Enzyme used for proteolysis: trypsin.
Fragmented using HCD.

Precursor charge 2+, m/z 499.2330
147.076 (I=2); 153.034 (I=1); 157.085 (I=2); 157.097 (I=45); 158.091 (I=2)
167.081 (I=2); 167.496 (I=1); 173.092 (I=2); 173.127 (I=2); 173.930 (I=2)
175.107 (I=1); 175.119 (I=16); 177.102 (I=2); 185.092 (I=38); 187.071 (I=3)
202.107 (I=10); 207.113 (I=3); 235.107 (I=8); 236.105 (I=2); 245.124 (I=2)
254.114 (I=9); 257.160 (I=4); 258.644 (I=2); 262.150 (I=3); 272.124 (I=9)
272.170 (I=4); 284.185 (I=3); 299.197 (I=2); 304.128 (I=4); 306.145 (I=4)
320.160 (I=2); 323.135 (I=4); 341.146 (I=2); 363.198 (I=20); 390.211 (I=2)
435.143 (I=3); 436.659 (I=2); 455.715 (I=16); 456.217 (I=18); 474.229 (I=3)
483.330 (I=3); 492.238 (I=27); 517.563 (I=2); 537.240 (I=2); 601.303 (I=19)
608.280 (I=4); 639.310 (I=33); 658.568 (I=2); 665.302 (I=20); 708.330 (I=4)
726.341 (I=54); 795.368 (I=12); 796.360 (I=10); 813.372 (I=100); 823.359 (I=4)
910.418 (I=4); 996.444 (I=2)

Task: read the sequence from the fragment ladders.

Precursor record: m/z 499.2330 | charge 2+ | neutral mass 996.451 Da.

y ladder from the C-terminus, baseline water + proton = 19.018:
y1 175.119: +156.101 = R
y2 262.150: +87.031 = S
y3 363.198: +101.048 = T
y4 492.238: +129.040 = E
y5 639.310: +147.072 = F
y6 726.341: +87.031 = S
y7 813.372: +87.031 = S
y8 910.418: +97.046 = P
Beyond the last y ion, up to the whole peptide (MH+): 87.04 = S

b ladder (N-terminus first), start = proton (1.007):
b2 185.092: +184.085 = a gap, perhaps P + S
b3 272.124: +87.032 = S

SPSSFETSR, calculated mass 996.451 Da, is the peptide that was matched.

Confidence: 99%
Peak identities: 157.097 a2; 158.091 y1-NH3; 167.081 b2-H2O; 175.119 y1; 185.092 b2; 207.113 internal-SF-CO; 235.107 internal-SF; 245.124 y2-NH3; 254.114 b3-H2O; 262.150 y2; 272.124 b3; 320.160 y5++; 341.146 b4-H2O; 363.198 y3; 455.715 y8++; 456.217 y8++ isotope; 474.229 y4-H2O; 492.238 y4; 639.310 y5; 708.330 y6-H2O; 726.341 y6; 795.368 y7-H2O; 813.372 y7; 910.418 y8